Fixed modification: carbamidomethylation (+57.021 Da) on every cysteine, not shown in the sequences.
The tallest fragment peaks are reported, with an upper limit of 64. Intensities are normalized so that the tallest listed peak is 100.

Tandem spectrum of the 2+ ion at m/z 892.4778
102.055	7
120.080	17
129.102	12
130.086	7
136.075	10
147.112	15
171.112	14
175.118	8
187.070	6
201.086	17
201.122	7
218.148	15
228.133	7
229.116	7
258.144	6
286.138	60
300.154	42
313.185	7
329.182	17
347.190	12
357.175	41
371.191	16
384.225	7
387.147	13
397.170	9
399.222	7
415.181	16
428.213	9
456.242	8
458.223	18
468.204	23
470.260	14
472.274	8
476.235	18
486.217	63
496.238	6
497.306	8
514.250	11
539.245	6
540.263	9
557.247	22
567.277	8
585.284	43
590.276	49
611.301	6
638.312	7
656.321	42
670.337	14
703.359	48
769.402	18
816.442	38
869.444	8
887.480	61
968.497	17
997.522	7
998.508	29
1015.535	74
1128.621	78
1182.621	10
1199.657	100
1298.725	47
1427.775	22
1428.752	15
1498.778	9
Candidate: ADVAEVAIQALLNEEAK
Est. probability: 99%
Alternatives: -
Monoisotopic mass: 1782.9363 Da; Explained intensity: 86%; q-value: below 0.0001; Protein match: NAD(P)-binding domain-containing protein (AXG93_3437s1150, A0A176W1I1); Protein positions: 303-319; Taxon: Marchantia polymorpha; Residues the ladder does not order: A1-D2
Annotated peaks:
102.055 immonium E
129.102 y(1)-H2O
130.086 y(1)-NH3
147.112 y(1)
171.112 internal VA
187.070 b(2)
201.086 internal AE
201.122 y(2)-NH3
218.148 y(2)
228.133 internal LN
229.116 internal EV
258.144 a(3)
286.138 b(3)
300.154 internal VAE
313.185 internal AIQ
329.182 y(3)-H2O
347.190 y(3)
357.175 b(4)
371.191 internal AEVA
384.225 internal AIQA
399.222 internal VAEV
415.181 internal DVAE
458.223 y(4)-H2O
468.204 b(5)-H2O
470.260 internal LLNE
476.235 y(4)
486.217 b(5)
567.277 b(6)-H2O
585.284 b(6)
590.276 y(5)
638.312 b(7)-H2O
656.321 b(7)
703.359 y(6)
769.402 b(8)
816.442 y(7)
887.480 y(8)
968.497 b(10)
997.522 y(9)-H2O
998.508 y(9)-NH3
1015.535 y(9)
1128.621 y(10)
1182.621 y(11)-NH3
1199.657 y(11)
1298.725 y(12)
1427.775 y(13)

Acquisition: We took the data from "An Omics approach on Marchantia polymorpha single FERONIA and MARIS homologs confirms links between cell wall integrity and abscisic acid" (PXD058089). Biological source: Marchantia polymorpha. Thalli with rhizoids ground, urea/DTT extraction, chloroform-methanol precipitation, trypsin digest; pooled library SCX StageTip fractionation; EASY-nLC 1200 C18 nanoLC, Q Exactive Plus, data-dependent Top15 HCD. Recorded for this sample: run type: fraction series; material: thallus with rhizoids; pooled conditions: Tak-1, Tak-2, Mpfer-1, Mpmri-1; extract: strong cation exchange fractionation; fraction: SCX fraction 8. Enzyme: trypsin. Fragmentation was carried out by HCD, with Q Exactive Plus as the instrument.